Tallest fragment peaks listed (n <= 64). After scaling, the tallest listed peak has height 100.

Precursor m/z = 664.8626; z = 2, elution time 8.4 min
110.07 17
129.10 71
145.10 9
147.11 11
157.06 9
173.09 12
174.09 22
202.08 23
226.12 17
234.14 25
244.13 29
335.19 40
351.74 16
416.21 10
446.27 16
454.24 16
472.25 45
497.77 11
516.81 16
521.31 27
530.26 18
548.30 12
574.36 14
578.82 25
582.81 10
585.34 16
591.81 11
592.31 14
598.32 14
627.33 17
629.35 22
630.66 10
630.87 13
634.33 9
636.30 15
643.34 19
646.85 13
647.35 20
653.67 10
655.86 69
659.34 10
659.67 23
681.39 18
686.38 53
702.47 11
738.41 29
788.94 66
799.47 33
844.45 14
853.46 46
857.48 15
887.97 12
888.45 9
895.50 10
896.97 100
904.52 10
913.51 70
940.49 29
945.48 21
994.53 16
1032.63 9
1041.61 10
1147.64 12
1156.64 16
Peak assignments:
- 147.11: y1 +K
- 234.14: y2 +S
- 335.19: y3 +T
- 472.25: y4 +H
- 585.34: y5 +I
- 686.38: y6 +T
- 799.47: y7 +I
- 913.51: y8 +N
- 1041.61: y9 +K
- 521.31: y9++
- 1156.64: y10 +D
- 578.82: y10++
- 629.35: y11++ +T
- 173.09: b2 +AT
- 416.21: b4 +DK
- 530.26: b5 +N
- 643.34: b6 +I
- 857.48: b8 +TI
- 994.53: b9 +H
- 497.77: b9++
- 548.30: b10++ +T
- 591.81: b11++ +S
- 129.10: y1-H2O
- 454.24: y4-H2O
- 895.50: y8-H2O
- 582.81: b11-H2O++
- 145.10: a2
- 655.86: parent-H2O++
- 244.13: int DK
- 110.07: imm(H)
- 592.31: b11++ M+1
Proposed sequence: ATDKNITIHTSK (secure, 99%)
Mods: none | Molecular formula: C56H97N17O20 | Calculated monoisotopic mass: 1327.7096 Da | Precursor mass error: +0.8 ppm | Matched intensity: 53% | Protein's organism: Akkermansia muciniphila
Apparently also in the isolation window: NSSETNTLDKSDKKGLTR (3+, m/z 665.34): b2 202.08, y4 446.27, y6 702.47, y8 904.52, y10 1147.64

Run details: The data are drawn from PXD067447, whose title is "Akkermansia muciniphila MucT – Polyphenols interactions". organism=Akkermansia muciniphila ATCC BAA-835. Cell pellets lysed by sonication in Tris buffer, proteins reduced, alkylated and trypsin digested; peptides analysed by nanoLC-MS/MS on an nLC1000 with an Orbitrap Exploris 480. Conditions of this sample: strain: MucT (ATCC BAA-835); material: cells; medium: basal medium; treatment: vehicle control; time: 21 h. Peptides were produced with trypsin as the protease. Spectra from Orbitrap Exploris 480, fragmentation method HCD.